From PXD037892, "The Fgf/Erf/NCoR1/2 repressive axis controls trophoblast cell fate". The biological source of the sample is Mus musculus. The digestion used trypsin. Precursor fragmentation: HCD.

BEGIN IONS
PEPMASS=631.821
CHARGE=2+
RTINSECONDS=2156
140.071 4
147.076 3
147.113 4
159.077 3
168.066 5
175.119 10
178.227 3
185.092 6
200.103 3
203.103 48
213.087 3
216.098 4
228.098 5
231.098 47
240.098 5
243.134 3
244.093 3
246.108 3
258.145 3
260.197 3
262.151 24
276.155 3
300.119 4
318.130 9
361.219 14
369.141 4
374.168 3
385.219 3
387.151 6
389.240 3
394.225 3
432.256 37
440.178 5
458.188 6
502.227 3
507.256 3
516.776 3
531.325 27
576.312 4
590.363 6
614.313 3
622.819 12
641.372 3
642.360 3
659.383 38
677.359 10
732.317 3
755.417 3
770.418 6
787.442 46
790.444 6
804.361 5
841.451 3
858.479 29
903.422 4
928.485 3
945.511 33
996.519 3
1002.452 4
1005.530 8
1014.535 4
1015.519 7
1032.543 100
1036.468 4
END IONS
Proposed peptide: TESSAQQVAVSR
Certainty: 99%
Calculated monoisotopic mass: 1261.6262 Da
Matched intensity: 82%
Backbone bonds with an ion: 10 of 11
Stretches of unproven order: T1-E2
Fragment annotation: y1 (175.119), y2 (262.151), y3 (361.219), y4 (432.256), y5 (531.325), y6 (659.383), y7 (787.442), y7^2 (394.225), y8 (858.479), y9 (945.511), y10 (1032.543), y10^2 (516.776), b2 (231.098), b3 (318.130), b7 (732.317), y6-H2O (641.372), y6-NH3 (642.360), y7-NH3 (770.418), y7-H2O^2 (385.219), y8-NH3 (841.451), y9-NH3 (928.485), y10-H2O (1014.535), y10-NH3 (1015.519), b2-H2O (213.087), b3-H2O (300.119), b4-H2O (387.151), b5-H2O (458.188), a2 (203.103), precursor-H2O^2 (622.819), int(SA) (159.077), int(AQ) (200.103), int(SSA-H2O) (228.098), int(SSA) (246.108), int(AVS) (258.145), int(SSAQ) (374.168)